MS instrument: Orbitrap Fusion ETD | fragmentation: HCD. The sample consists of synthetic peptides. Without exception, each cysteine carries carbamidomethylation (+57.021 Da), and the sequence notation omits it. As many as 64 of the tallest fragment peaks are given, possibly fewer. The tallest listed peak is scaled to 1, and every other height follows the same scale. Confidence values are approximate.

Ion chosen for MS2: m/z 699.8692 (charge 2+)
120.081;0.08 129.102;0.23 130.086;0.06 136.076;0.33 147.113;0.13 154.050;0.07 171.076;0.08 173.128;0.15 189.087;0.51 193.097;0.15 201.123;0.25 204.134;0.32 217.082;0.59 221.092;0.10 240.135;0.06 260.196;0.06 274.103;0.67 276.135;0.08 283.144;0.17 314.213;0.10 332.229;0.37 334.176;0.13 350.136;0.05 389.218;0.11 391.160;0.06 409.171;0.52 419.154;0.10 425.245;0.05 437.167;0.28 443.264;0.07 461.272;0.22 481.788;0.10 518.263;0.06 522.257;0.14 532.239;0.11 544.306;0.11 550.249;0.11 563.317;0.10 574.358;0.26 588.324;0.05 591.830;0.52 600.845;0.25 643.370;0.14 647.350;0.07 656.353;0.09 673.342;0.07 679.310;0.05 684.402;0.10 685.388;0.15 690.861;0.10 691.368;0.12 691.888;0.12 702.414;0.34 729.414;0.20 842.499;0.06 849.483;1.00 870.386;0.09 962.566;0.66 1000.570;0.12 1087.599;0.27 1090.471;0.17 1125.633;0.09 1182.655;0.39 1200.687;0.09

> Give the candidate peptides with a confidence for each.
1. SEGYLFQLEKGK | 99%

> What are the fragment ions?
849.483 [y7], 274.103 [b3], 962.566 [y8], 217.082 [b2], 409.171 [a4], 591.830 [y10 2+], 189.087 [a2], 1182.655 [y10], 332.229 [y3], 702.414 [y6], 136.076 [imm(Y)], 204.134 [y2], 437.167 [b4], 574.358 [y5], 129.102 [y1-H2O], 461.272 [y4], 685.388 [y6-NH3], 193.097 [int. GY-CO], 522.257 [a5], 147.113 [y1], 334.176 [int. GYL], 691.368 [parent-H2O 2+ iso1], 532.239 [b5-H2O], 550.249 [b5], 389.218 [int. LFQ], 684.402 [y6-H2O], 221.092 [int. GY], 690.861 [parent-H2O 2+], 419.154 [b4-H2O], 481.788 [y8 2+], 563.317 [y9 2+], 656.353 [y11 2+], 1125.633 [y9], 276.135 [int. FQ], 120.081 [imm(F)], 443.264 [y4-H2O], 647.350 [y11-H2O 2+], 130.086 [y1-NH3], 518.263 [int. FQLE], 679.310 [b6-H2O], 425.245 [y7 2+], 350.136 [int. EGY]

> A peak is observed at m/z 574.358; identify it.
For m/z 574.358, the assignment is y5: the last 5 residues (LEKGK), charge 1+.

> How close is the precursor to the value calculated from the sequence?
The calculated m/z equals 699.8668; accordingly, the error equals +3.4 ppm.

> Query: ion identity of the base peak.
Ion y7 is the peak at m/z 849.483: the last 7 residues (FQLEKGK), charge 1+.